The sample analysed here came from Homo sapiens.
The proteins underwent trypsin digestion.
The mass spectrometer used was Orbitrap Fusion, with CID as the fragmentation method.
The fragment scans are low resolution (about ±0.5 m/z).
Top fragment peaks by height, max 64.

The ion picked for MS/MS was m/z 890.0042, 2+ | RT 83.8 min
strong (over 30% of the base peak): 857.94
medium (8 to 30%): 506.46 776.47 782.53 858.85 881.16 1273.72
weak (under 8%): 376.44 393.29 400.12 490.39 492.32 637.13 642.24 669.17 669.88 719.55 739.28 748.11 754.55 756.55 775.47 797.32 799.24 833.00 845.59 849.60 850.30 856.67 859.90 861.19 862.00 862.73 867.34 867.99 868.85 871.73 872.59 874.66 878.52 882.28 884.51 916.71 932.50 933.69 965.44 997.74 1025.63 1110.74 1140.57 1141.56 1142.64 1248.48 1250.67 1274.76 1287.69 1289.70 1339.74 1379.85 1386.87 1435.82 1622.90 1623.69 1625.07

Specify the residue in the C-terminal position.
Arginine [R].

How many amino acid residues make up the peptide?
Residues: 13.

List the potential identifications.
(tmt)-YLYIIQNLEGPAR - 0.99

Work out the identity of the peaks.
756.55 is y7, 884.51 is y8, 997.74 is y9, 1110.74 is y10, 1273.72 is y11, 1386.87 is y12, 393.29 is b1, 506.46 is b2, 782.53 is b4, 1379.85 is b9, 754.55 is a4, 881.16 is prec-H2O^2, 1274.76 is y11 iso1

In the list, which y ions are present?
y7, y8, y9, y10, y11 and y12.

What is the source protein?
Solute carrier family 2, facilitated glucose transporter member 4 (SLC2A4, P14672), residues 229 to 241.